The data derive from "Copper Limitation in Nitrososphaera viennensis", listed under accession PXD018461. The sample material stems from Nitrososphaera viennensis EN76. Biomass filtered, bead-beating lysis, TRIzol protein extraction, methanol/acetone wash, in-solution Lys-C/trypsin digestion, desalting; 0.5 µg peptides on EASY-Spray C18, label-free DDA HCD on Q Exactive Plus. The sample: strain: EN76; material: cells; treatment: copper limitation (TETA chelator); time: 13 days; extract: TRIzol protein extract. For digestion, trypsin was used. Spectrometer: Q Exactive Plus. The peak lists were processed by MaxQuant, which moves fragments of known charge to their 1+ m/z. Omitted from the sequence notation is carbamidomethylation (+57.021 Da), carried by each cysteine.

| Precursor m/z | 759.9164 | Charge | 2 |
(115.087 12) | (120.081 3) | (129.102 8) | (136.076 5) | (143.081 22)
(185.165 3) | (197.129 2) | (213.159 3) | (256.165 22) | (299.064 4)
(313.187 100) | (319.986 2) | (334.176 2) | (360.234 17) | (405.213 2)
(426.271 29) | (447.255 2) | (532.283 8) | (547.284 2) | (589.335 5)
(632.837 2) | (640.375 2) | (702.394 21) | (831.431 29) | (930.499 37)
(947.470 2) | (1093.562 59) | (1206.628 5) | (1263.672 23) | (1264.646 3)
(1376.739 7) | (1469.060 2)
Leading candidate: (+43.01)-VIGLYVEGLGDGRK (0.90)
Chemical formula: C67H111N19O21
Calculated monoisotopic mass: 1517.8202 Da
Share of listed intensity explained: 92%
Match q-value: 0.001
Taxon: Nitrososphaera viennensis
Residues the ladder does not order: G8-L9, G10-D11, G12-K14
Assignments:
(115.087 12) [a1] | (120.081 3) [?] | (129.102 8) [y1-H2O] | (136.076 5) [immonium Y] | (143.081 22) [b1]
(185.165 3) [?] | (197.129 2) [?] | (213.159 3) [?] | (256.165 22) [b2] | (299.064 4) [?]
(313.187 100) [b3] | (319.986 2) [?] | (334.176 2) [internal GLY] | (360.234 17) [y3] | (405.213 2) [?]
(426.271 29) [b4] | (447.255 2) [?] | (532.283 8) [y5] | (547.284 2) [y10^2+] | (589.335 5) [b5]
(632.837 2) [?] | (640.375 2) [?] | (702.394 21) [y7] | (831.431 29) [y8] | (930.499 37) [y9]
(947.470 2) [?] | (1093.562 59) [y10] | (1206.628 5) [?] | (1263.672 23) [y12] | (1264.646 3) [?]
(1376.739 7) [y13] | (1469.060 2) [?]